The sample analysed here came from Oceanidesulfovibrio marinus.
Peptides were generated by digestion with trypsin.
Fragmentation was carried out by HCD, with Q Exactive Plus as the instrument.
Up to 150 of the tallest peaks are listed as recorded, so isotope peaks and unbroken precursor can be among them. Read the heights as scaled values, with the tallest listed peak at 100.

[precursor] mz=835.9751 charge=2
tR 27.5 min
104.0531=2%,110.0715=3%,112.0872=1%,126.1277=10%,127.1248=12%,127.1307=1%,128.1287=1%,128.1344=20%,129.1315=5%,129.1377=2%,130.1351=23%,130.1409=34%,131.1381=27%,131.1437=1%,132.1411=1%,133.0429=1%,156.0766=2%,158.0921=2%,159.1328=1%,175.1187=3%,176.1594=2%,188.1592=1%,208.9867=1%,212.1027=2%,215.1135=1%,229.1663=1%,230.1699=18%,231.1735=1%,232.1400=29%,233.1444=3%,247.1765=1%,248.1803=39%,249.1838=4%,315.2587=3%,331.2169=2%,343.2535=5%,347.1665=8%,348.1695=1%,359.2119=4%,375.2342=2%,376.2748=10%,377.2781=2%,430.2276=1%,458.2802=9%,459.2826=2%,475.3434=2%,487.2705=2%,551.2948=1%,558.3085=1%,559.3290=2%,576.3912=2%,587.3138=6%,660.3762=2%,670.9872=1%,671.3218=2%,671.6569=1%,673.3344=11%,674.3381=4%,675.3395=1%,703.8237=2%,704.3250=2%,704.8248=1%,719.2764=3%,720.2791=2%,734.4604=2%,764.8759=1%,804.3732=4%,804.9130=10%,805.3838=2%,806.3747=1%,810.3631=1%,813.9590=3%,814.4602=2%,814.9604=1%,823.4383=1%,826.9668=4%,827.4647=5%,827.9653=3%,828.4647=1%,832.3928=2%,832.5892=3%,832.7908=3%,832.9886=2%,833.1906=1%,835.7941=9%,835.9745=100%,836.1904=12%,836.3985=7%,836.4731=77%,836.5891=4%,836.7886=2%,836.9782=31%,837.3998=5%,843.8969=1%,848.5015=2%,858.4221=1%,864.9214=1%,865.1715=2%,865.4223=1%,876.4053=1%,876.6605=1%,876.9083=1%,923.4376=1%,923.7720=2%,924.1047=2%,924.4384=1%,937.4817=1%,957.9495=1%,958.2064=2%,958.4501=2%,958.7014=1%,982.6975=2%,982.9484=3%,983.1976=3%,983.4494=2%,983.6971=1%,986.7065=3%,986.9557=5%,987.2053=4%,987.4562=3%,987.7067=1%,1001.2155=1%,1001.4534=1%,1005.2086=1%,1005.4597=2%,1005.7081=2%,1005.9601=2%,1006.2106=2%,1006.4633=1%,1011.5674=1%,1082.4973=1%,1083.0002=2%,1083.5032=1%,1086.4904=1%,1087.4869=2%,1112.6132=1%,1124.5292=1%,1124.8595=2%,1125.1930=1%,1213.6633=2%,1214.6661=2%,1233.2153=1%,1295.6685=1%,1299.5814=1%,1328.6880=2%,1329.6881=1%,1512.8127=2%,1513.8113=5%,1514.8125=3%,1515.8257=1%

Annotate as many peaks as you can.
y1 at 376.2748 | y2 at 475.3434 | y3 at 576.3912 | y5 at 734.4604 | y6 at 848.5015 | y7 at 1011.5674 | y8 at 1112.6132 | y9 at 1213.6633 | y10 at 1328.6880 | b1 at 343.2535 | b2 at 458.2802 | b3 at 559.3290 | b4 at 660.3762 | b5 at 823.4383 | b6 at 937.4817 | b10 at 1295.6685 | a1 at 315.2587 | precursor-H2O++ at 826.9668 | precursor-NH3++ at 827.4647 | precursor++ at 835.9745 | cleaved tag at 230.1699 | reporter at 126.1277 | reporter at 127.1248 | reporter at 127.1307 | reporter at 128.1287 | reporter at 128.1344 | reporter at 129.1315 | reporter at 129.1377 | reporter at 130.1351 | reporter at 130.1409 | reporter at 131.1381 | reporter at 131.1437 | reporter 13C at 132.1411 | cleaved tag 13C at 231.1735 | y1 13C at 377.2781 | b2 13C at 459.2826 | precursor-NH3++ 13C at 827.9653 | precursor-NH3++ 13C2 at 828.4647 | precursor++ 13C at 836.4731 | precursor++ 13C2 at 836.9782 | y9 13C at 1214.6661 | y10 13C at 1329.6881

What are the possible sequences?
[TMT6plex]-IDTTYNGTTVK[TMT6plex]
Reliability: secure

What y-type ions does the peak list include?
y1, y2, y3, y5, y6, y7, y8, y9 and y10.